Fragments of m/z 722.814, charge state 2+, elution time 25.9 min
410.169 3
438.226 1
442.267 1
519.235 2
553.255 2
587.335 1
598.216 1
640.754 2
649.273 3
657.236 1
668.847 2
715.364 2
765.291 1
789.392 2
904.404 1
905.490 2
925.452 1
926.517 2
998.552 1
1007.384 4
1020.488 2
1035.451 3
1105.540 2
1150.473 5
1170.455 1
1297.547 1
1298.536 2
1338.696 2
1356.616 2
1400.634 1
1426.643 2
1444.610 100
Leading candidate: FFDMDHVDYQK (near certain, 99%)
Elemental formula: C66H89N15O20S
Theoretical neutral mass: 1443.6129 Da
Intensity explained: 82%
Cleavages seen: 9 of 10
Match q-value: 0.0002
Residues whose order the peaks leave open: H6-V7
Annotation:
438.226,y3 +YQK
553.255,y4 +D
789.392,y6 +HV
904.404,y7 +D
1035.451,y8 +M
1150.473,y9 +D
1297.547,y10 +F
649.273,y10 2+
410.169,b3 +FFD
1007.384,b8
1170.455,b9 +Y
1298.536,b10 +Q
640.754,b10-H2O 2+
1444.610,precursor

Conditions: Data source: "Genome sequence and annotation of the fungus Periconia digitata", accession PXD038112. Organism(s): Periconia digitata. The sample: strain: Y3 (CNCM I-4278); material: mycelium. Protease: trypsin. The mass spectrometer was timsTOF Pro.